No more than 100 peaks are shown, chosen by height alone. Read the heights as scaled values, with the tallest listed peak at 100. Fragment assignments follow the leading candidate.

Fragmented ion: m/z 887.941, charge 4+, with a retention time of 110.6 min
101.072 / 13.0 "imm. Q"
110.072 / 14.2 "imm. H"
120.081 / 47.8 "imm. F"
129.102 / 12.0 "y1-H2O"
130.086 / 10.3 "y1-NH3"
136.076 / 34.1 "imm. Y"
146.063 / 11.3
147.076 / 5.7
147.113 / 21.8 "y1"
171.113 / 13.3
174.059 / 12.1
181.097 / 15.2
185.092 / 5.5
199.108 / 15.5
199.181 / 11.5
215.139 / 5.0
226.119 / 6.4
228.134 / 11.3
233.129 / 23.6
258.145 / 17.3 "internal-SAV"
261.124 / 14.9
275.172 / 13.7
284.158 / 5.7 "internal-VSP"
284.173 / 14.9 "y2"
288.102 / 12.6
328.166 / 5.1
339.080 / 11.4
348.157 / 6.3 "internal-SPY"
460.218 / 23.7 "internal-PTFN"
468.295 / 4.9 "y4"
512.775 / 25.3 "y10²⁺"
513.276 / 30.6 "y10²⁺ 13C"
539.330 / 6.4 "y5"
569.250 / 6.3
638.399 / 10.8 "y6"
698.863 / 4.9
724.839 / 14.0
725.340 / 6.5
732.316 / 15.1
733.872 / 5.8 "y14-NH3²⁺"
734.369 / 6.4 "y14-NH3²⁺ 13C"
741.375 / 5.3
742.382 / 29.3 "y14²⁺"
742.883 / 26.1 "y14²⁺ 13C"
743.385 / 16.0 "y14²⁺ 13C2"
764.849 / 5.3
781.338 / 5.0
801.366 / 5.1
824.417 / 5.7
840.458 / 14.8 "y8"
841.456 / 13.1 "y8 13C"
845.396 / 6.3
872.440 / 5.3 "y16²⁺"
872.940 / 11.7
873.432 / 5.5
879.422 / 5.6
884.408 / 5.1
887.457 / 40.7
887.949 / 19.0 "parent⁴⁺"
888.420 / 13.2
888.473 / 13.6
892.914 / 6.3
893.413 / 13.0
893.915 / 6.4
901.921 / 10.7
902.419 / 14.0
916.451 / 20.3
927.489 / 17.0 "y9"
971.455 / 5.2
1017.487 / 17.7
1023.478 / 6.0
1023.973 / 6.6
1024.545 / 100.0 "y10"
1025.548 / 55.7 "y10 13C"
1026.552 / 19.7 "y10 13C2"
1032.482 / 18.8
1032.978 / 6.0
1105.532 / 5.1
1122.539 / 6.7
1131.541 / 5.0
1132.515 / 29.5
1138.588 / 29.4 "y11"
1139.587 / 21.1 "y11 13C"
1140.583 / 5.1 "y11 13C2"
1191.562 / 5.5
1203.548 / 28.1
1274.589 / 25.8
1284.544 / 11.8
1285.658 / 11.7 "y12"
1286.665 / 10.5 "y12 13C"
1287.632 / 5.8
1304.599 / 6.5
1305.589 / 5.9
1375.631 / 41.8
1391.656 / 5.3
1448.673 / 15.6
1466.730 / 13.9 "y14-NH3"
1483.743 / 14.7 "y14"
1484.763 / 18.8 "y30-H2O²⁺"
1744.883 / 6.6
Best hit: [Carbamyl]-EYVQTVKSSKGGPGSAVSPYPTFNPSSDVAALHK [0.90]
Formula: C157H242N42O52; Monoisotopic mass: 3547.7583 Da; Explained intensity: 52%; Bond coverage: 12 of 33; Species: Homo sapiens; Residues the ladder does not order: E1-S18, P19-Y20, P21-T22, S27-D28, A31-L32

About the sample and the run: Origin (species): Homo sapiens. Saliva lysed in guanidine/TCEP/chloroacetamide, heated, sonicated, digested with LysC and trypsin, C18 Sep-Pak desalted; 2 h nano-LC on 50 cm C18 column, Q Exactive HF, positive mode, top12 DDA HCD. Recorded for this sample: material: stimulated saliva; extract: LysC and trypsin digest; method: nano-LC C18 reversed phase, Q Exactive HF, top12 DDA HCD. Which fragmentation method? HCD.